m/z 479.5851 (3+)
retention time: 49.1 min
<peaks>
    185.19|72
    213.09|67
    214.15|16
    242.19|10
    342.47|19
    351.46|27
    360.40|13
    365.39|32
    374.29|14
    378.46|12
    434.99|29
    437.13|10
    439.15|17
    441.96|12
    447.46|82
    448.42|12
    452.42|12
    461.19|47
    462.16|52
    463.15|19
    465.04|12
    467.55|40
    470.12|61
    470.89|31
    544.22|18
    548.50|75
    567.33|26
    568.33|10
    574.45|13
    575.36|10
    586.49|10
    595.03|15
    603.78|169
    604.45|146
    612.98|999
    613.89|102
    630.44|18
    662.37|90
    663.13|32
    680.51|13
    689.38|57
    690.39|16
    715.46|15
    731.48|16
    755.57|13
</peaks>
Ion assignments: 447.46 -> y(7)++; 548.50 -> y(9)++; 612.98 -> y(10)++; 662.37 -> y(11)++; 213.09 -> b(2)+; 603.78 -> y(10)-H2O++; 689.38 -> b(6)-H2O+; 185.19 -> a(2)+; 690.39 -> b(6)-H2O+ M+1
Possible sequences:
- LVESDYGYHIIK 90%
Mods: none
Calculated mass: 1435.7347 Da
Share of listed intensity explained: 63%
Bonds covered: 4 of 11
Residues whose order the peaks leave open: S4-D5, Y6-K12

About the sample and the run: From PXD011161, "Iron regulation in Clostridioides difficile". Source organism: Clostridioides difficile 050-P50-2011. Conditions of this sample: material: cells (cytoplasmic proteome); genotype: wild type; treatment: high iron; dose: 15 µM iron; time: exponential growth phase; medium: Clostridium difficile minimal medium (CDMM). Digestion: trypsin. MS2 spectra: CID, acquired on LTQ Orbitrap Elite. Fragments were measured at unit resolution, so match them within 0.5 m/z.